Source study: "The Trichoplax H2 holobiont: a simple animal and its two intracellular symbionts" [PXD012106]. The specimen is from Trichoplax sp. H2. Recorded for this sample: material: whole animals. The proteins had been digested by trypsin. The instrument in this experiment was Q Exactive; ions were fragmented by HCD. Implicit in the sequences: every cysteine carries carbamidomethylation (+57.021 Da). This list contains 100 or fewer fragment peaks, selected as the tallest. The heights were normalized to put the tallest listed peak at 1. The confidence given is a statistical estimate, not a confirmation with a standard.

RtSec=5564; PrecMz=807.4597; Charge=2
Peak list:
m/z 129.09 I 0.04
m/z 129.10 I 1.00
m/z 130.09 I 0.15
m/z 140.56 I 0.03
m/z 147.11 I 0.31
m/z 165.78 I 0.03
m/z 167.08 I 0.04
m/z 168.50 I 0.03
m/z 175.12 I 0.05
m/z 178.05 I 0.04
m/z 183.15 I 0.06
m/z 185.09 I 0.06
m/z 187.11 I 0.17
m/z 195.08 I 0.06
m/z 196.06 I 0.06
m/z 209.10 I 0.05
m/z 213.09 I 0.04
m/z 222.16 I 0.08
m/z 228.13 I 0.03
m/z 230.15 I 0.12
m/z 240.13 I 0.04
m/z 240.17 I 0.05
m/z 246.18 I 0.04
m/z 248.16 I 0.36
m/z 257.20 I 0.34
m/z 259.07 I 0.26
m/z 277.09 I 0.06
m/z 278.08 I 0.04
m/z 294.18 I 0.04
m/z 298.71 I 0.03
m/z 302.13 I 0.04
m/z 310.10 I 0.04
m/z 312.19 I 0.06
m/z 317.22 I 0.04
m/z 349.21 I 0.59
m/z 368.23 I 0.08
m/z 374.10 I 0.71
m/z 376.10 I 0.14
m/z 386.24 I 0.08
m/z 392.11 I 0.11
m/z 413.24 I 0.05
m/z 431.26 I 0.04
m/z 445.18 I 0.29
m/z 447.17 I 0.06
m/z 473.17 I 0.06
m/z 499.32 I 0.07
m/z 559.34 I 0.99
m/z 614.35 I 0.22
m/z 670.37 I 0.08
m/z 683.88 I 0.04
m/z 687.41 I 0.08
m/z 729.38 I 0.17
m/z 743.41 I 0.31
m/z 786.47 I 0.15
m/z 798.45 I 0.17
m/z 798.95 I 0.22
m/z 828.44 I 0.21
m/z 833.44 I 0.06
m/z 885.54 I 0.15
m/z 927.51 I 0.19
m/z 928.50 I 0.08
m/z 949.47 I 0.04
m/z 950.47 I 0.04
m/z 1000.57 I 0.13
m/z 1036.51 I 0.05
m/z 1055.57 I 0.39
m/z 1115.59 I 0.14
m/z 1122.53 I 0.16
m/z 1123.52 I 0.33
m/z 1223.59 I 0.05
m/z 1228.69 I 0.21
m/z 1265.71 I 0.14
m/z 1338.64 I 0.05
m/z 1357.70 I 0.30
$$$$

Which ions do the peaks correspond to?
129.10 y1-18, 130.09 y1-17, 147.11 y1, 228.13 int(VQ), 230.15 y2-18, 240.17 b2-17, 248.16 y2, 257.20 b2, 294.18 int(PIT-18), 312.19 int(PIT), 349.21 y3, 368.23 b3-18, 386.24 b3, 413.24 int(PITT), 499.32 b4, 559.34 y5, 614.35 b5, 670.37 y6-17, 683.88 b12^2, 687.41 y6, 729.38 b6, 743.41 y13^2, 786.47 y7, 798.45 p-18^2, 798.95 p-17^2, 828.44 b7, 885.54 y8, 927.51 b8, 1000.57 y9, 1055.57 b9, 1115.59 y10, 1228.69 y11, 1265.71 b11, 1357.70 y12

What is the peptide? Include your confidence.
KKELDDVVQPITTK (confidence 0.99)

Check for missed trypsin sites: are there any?
2 altogether: after K1 and K2.

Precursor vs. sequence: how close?
Against the calculated m/z of 807.4591, the error is +0.8 ppm.

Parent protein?
Endoplasmic reticulum chaperone BIP (TRIADDRAFT_63625, B3RNC0, Trichoplax adhaerens), residues 621 to 634.

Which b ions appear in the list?
b2, b3, b4, b5, b6, b7, b8, b9, b11 and b12.